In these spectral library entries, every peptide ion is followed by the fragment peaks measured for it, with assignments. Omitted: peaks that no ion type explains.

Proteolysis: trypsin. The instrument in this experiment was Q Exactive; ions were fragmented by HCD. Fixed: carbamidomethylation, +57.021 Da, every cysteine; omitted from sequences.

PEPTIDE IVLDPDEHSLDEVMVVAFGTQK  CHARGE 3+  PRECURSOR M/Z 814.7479
173.128; 6% int SL-CO | 183.113; 5% int SL-H2O | 185.092; 4% int DP-CO | 185.165; 100% a2 | 201.123; 19% int SL |
203.121; 10% int VM-CO | 213.087; 12% int DP | 213.160; 61% b2 | 229.118; 13% int LD | 231.116; 5% int VM |
258.145; 13% y2-NH3 | 267.109; 5% int EH | 275.172; 10% y2 | 326.172; 4% y6++ | 328.187; 5% int VLD |
342.130; 5% int PDE | 376.219; 12% y3 | 415.231; 9% y4-H2O | 433.240; 21% y4 | 441.270; 10% b4 |
479.190; 6% int PDEH | 580.309; 28% y5 | 651.347; 50% y6 | 682.319; 6% b12++ | 750.412; 23% y7 |
849.480; 19% y8 | 980.523; 14% y9 | 1001.487; 20% y18++
Match confidence: almost certain, 99%